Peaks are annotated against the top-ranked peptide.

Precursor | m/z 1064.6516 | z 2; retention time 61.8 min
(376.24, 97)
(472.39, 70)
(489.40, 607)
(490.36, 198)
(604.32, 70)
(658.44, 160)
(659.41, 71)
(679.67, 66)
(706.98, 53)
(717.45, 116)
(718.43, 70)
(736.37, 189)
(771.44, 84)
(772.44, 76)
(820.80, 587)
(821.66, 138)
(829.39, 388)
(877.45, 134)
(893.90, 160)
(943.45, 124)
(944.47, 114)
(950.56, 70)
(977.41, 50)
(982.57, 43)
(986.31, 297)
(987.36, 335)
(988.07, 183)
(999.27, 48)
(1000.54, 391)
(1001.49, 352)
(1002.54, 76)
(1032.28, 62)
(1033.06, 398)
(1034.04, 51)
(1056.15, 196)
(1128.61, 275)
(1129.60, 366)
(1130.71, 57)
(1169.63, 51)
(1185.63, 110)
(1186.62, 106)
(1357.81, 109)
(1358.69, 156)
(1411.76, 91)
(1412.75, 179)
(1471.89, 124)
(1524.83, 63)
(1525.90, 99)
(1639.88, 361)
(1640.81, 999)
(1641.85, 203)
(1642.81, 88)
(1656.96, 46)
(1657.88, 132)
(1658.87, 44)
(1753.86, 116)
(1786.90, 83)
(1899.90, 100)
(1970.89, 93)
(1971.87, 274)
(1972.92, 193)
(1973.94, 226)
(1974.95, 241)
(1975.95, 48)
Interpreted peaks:
| m/z | ion |
|---|---|
| 376.24 | y1+ |
| 489.40 | y2+ |
| 604.32 | y3+ |
| 717.45 | y4+ |
| 943.45 | y6+ |
| 1000.54 | y7+ |
| 1357.81 | y8+ |
| 679.67 | y8++ |
| 736.37 | y9++ |
| 1656.96 | y11+ |
| 893.90 | y12++ |
| 658.44 | b4+ |
| 771.44 | b5+ |
| 1128.61 | b6+ |
| 1185.63 | b7+ |
| 1411.76 | b9+ |
| 1524.83 | b10+ |
| 1639.88 | b11+ |
| 820.80 | b11++ |
| 982.57 | y7-H2O+ |
| 829.39 | y11++ or y5-NH3+ |
| 490.36 | y2+ 13C |
| 659.41 | b4+ 13C |
| 718.43 | y4+ 13C |
Assignment: [+229.1629]-IEGELK[+229.1629]GPELDLK[+229.1629]
Probability: 99%
Alternative assignments: none found
Precursor error: +6.0 ppm; Explained intensity: 40%; Bonds covered: 10 of 12; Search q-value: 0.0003; Protein's organism: Mus musculus; Precursor neutral mass: 2127.289 Da

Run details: The sample analysed here came from Mus musculus. Protease used: trypsin. Which instrument and fragmentation? LTQ Orbitrap Velos and CID. Fragment masses are of low resolution, good to about 0.5 m/z.